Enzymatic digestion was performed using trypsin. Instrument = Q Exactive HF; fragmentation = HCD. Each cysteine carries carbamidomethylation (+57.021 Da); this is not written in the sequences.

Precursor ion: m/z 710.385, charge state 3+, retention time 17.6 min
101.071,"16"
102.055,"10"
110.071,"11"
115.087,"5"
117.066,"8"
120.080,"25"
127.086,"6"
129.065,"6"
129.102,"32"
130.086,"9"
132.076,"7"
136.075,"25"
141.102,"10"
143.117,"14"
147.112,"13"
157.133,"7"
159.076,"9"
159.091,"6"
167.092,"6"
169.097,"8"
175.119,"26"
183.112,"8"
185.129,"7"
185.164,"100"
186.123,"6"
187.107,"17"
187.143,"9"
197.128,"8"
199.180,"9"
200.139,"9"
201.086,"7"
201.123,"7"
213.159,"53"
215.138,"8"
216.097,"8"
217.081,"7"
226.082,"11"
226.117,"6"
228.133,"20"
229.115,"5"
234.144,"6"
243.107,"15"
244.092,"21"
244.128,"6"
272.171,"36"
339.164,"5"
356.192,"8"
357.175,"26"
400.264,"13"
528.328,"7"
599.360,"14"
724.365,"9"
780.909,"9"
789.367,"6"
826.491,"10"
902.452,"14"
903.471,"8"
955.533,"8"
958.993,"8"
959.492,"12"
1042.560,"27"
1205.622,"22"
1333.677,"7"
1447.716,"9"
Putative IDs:
1. VIINELNQYSENLAQKPR | 0.99
Monoisotopic mass: 2128.1277 Da
Share of listed intensity explained: 66%
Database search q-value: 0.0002
Order not fixed by the main ion series: V1-I2, N4-E5, N12-L13
Assigned peaks: 101.07 is immonium Q, 102.06 is immonium E, 136.08 is immonium Y, 157.13 is int(LA-CO), 175.12 is y1, 185.13 is int(LA), 185.16 is a2, 200.14 is int(IN-CO), 213.16 is b2, 216.10 is int(NE-CO), 217.08 is int(SE), 226.08 is int(NE-H2O), 228.13 is int(IN), 243.11 is int(NQ), 244.09 is int(NE), 272.17 is y2, 339.16 is int(INE-H2O), 356.19 is int(LNQ), 357.18 is int(INE), 400.26 is y3, 528.33 is y4, 599.36 is y5, 724.37 is y12(2+), 780.91 is y13(2+), 826.49 is y7, 902.45 is y15(2+), 955.53 is y8, 958.99 is y16(2+), 959.49 is y16(2+) 13C, 1042.56 is y9, 1205.62 is y10, 1333.68 is y11, 1447.72 is y12